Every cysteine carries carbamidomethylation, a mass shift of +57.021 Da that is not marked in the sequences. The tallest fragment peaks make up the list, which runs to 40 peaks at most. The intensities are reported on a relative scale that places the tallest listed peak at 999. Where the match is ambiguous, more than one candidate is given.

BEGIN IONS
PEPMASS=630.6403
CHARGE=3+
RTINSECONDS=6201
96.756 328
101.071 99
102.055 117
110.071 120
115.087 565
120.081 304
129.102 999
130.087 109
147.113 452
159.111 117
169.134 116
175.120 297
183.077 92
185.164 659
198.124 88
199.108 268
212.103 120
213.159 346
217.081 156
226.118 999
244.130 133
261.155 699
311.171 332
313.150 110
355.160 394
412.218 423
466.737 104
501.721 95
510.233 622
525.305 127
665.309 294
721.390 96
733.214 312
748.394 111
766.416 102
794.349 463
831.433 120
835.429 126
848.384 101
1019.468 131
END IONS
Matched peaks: 129.102 is y1-H2O, 261.155 is y2, 510.233 is y9++, 794.349 is y7, 147.113 is y1, 412.218 is b4, 355.160 is int PQE, 311.171 is int PNV, 665.309 is y6, 199.108 is b2, 244.130 is y2-NH3, 1019.468 is y9, 525.305 is b5, 102.055 is Imm-E, 313.150 is b3, 130.087 is y1-NH3, 766.416 is b8-H2O, 101.071 is Imm-Q, 501.721 is y9-NH3++
Top hit: TPNVIASTSPQESTTDNK - very strong
Modified residues: none
Calculated monoisotopic mass: 1888.9014 Da
Precursor mass error: -1.2 ppm
Matched intensity: 53%
Backbone bonds with an ion: 9 of 17
Neutral mass: 1888.899 Da

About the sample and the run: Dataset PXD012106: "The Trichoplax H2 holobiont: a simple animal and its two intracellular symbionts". Species: Trichoplax sp. H2. Experimental condition: material: whole animals. Enzyme used for proteolysis: trypsin. Recorded with HCD fragmentation (instrument: Q Exactive).